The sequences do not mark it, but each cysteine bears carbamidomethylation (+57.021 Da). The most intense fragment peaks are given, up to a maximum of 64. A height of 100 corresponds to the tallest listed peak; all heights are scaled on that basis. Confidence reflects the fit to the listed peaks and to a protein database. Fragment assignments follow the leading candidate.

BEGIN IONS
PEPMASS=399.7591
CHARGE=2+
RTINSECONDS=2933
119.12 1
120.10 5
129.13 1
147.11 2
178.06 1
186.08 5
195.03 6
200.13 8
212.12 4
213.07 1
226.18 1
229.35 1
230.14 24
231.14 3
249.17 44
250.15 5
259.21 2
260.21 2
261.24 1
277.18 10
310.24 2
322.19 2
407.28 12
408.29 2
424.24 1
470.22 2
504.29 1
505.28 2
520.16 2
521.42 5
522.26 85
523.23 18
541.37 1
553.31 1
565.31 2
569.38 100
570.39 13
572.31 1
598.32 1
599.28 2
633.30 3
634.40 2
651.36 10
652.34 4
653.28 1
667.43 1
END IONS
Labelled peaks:
- y5, 569.38
- b2, 230.14
- b2-H2O, 212.12
- b3-NH3, 310.24
- b5-H2O, 521.42
- b5-NH3, 522.26
- b5-NH3+i, 523.23
- y5+i, 570.39
Interpretation: TQPIVIK
Chance of being right: 0.75
Precursor neutral mass: 797.504 Da

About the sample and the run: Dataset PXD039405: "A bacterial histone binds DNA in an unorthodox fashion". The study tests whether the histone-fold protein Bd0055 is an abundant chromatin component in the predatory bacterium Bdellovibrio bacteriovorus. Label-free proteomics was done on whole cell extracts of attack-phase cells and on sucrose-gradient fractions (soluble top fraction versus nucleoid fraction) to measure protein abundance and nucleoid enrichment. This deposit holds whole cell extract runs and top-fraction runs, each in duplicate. Protease for the digest: trypsin. The technique used to fragment the peptides was CID. Fragment m/z values are accurate only to about 0.5.